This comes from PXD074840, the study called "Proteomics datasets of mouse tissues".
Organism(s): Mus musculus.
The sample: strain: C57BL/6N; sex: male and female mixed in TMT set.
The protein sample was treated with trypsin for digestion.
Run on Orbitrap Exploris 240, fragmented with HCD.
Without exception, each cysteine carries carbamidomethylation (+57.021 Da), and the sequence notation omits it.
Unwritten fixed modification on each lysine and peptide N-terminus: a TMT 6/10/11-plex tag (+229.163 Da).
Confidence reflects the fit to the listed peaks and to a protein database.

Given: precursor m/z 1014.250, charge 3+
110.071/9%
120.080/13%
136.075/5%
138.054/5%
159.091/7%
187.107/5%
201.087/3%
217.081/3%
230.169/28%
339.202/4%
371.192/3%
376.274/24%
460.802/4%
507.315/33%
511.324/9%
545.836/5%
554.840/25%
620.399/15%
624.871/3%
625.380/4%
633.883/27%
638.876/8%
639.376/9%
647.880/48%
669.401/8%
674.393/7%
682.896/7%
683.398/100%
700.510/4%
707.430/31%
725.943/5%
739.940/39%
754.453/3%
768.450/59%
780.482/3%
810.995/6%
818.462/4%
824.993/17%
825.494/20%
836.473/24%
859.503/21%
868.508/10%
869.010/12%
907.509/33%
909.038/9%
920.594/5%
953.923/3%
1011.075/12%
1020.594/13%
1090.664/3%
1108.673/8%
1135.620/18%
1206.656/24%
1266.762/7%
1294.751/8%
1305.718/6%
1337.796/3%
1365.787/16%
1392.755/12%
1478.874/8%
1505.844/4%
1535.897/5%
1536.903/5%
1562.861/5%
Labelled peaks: y1 = 376.274, y2 = 507.315, y3 = 620.399, y4 = 707.430, y5 = 836.473, y6 = 907.509, y7 = 1020.594, y8 = 1135.620, y9 = 1206.656, y10 = 1305.718, y11 = 1392.755, y12 = 1505.844, y13 = 1562.861, b2 = 700.510, b4 = 920.594, b4²⁺ = 460.802, b5²⁺ = 511.324, b6 = 1108.673, b6²⁺ = 554.840, b7 = 1294.751, b7²⁺ = 647.880, b8 = 1365.787, b8²⁺ = 683.398, b9 = 1478.874, b9²⁺ = 739.940, b10 = 1535.897, b10²⁺ = 768.450, b11²⁺ = 824.993, b12²⁺ = 868.508, b15²⁺ = 1011.075, y5-H2O = 818.462, b6-H2O = 1090.664, b6-H2O²⁺ = 545.836, b7-H2O²⁺ = 638.876, b8-H2O²⁺ = 674.393, b12-H2O²⁺ = 859.503, b13-H2O²⁺ = 909.038, a7 = 1266.762, a8 = 1337.796, int. SV = 187.107, int. AE = 201.087, int. ES = 217.081, int. ADLA = 371.192, immonium Y = 136.075, immonium W = 159.091, cleaved tag = 230.169, b7-H2O²⁺ iso1 = 639.376, b11²⁺ iso1 = 825.494, b12²⁺ iso1 = 869.010, b10 iso1 = 1536.903
Rank 1: LKGYTSWAIGLSVADLAESIMK
Probability correct: 99%
Other possibilities: none
Modifications: only the fixed ones
Elemental formula: C131[13C]12H233N28[15N]3O38S
Backbone bonds with an ion: 19 of 21
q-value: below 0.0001
Protein's organism: Mus musculus